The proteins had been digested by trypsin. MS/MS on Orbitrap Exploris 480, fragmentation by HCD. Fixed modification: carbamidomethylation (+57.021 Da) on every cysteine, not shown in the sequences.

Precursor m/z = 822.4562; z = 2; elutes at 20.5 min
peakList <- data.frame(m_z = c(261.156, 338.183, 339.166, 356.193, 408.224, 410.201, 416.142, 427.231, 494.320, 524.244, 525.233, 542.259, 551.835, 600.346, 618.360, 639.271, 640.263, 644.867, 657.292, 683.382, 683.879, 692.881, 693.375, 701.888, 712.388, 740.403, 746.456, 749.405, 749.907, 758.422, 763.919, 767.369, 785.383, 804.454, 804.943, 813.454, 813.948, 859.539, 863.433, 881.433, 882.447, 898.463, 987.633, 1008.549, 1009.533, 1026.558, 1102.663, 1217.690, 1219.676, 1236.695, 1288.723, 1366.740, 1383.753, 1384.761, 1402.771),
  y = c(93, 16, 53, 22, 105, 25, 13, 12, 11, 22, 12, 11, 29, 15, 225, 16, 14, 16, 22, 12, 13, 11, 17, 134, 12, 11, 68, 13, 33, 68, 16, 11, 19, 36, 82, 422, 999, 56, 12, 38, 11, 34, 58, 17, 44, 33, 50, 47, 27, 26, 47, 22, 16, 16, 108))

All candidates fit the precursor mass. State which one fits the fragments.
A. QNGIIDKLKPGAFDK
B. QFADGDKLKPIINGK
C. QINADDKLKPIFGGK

C, which is QINADDKLKPIFGGK.

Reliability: secure
Peaks accounted for:
- 261.16: y3
- 338.18: b3-H2O
- 339.17: b3-NH3
- 356.19: b3
- 408.22: y4
- 410.20: b4-NH3
- 416.14: internal NADD
- 427.23: b4
- 494.32: y9^2
- 524.24: b5-H2O
- 525.23: b5-NH3
- 542.26: b5
- 551.84: y10^2
- 600.35: y11-H2O^2
- 618.36: y6
- 639.27: b6-H2O
- 640.26: b6-NH3
- 644.87: y12^2
- 683.38: b12-H2O^2
- 683.88: b12-NH3^2
- 692.88: y13-H2O^2
- 693.38: y13-NH3^2
- 701.89: y13^2
- 712.39: b13-NH3^2
- 740.40: b14-H2O^2
- 746.46: y7
- 749.41: b14^2
- 767.37: b7-H2O
- 785.38: b7
- 813.45: precursor-H2O^2
- 813.95: precursor-NH3^2
- 859.54: y8
- 881.43: b8-NH3
- 898.46: b8
- 987.63: y9
- 1008.55: b9-H2O
- 1009.53: b9-NH3
- 1026.56: b9
- 1102.66: y10
- 1217.69: y11
- 1219.68: b11-NH3
- 1236.70: b11
- 1288.72: y12
- 1366.74: b12-NH3
- 1383.75: b12
- 1384.76: y13-H2O
- 1402.77: y13